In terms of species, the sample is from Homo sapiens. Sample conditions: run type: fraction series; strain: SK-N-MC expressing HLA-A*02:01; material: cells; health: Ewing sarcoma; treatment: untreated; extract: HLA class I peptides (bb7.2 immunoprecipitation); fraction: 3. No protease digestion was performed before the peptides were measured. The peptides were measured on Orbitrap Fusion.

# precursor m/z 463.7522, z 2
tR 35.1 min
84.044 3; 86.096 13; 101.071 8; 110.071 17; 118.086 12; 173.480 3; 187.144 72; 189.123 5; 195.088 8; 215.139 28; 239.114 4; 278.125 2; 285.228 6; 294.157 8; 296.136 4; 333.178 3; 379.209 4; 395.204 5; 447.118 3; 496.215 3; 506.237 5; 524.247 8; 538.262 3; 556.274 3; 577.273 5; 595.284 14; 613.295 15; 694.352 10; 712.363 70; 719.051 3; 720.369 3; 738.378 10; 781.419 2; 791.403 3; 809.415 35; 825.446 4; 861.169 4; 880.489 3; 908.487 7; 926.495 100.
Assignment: TLVGHTEAV (prob. 99%)
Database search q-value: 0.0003 | Organism: Homo sapiens | Precursor neutral mass: 925.490 Da
Annotation:
84.044 3 imm E-H2O; 86.096 13 imm L/I; 101.071 8 n/a; 110.071 17 imm H; 118.086 12 y1; 173.480 3 n/a; 187.144 72 a2; 189.123 5 y2; 195.088 8 internal GH; 215.139 28 b2; 239.114 4 internal HT; 278.125 2 internal GHT-H2O; 285.228 6 n/a; 294.157 8 internal VGH; 296.136 4 internal GHT; 333.178 3 n/a; 379.209 4 n/a; 395.204 5 internal VGHT; 447.118 3 n/a; 496.215 3 n/a; 506.237 5 n/a; 524.247 8 n/a; 538.262 3 y5-H2O; 556.274 3 y5; 577.273 5 n/a; 595.284 14 y6-H2O; 613.295 15 y6; 694.352 10 y7-H2O; 712.363 70 y7; 719.051 3 n/a; 720.369 3 b7-H2O; 738.378 10 b7; 781.419 2 a8; 791.403 3 b8-H2O; 809.415 35 b8; 825.446 4 y8; 861.169 4 n/a; 880.489 3 n/a; 908.487 7 n/a; 926.495 100 parent.